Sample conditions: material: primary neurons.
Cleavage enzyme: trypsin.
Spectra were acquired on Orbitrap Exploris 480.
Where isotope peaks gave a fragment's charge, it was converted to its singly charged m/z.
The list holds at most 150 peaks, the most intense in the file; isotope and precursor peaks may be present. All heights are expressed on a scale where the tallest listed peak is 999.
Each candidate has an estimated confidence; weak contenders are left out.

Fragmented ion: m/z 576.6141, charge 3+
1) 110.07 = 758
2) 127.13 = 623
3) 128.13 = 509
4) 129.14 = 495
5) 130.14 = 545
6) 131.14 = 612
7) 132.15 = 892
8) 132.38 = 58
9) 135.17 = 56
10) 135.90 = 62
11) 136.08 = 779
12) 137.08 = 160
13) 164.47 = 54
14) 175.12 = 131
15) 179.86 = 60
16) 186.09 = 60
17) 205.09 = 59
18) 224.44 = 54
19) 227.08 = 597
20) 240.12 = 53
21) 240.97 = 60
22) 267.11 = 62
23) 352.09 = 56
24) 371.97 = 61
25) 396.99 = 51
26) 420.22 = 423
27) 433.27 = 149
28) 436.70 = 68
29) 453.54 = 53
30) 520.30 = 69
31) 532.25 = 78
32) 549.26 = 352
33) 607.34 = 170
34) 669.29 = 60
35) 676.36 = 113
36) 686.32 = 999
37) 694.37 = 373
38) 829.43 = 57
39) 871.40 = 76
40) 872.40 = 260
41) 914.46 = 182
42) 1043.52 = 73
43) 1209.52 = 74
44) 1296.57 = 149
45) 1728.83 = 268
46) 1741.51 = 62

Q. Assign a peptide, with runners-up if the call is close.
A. (tmtpro)-QSSSYGQHESASR (prob. 0.99)

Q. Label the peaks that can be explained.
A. 110.07 = imm H, 127.13 = reporter ion, 128.13 = reporter ion, 129.14 = reporter ion, 130.14 = reporter ion, 131.14 = reporter ion, 132.15 = reporter ion, 136.08 = imm Y, 137.08 = imm Y iso1, 175.12 = y1+, 186.09 = GQ internal, 267.11 = HE internal, 420.22 = y4+, 433.27 = b1+, 520.30 = b2+, 549.26 = y5+, 607.34 = b3+, 669.29 = y6-NH3+, 676.36 = b4-H2O+, 686.32 = y6+, 694.37 = b4+, 871.40 = y8+, 914.46 = b6+

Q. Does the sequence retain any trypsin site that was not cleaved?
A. Zero.

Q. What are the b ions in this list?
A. b1, b2, b3, b4 and b6.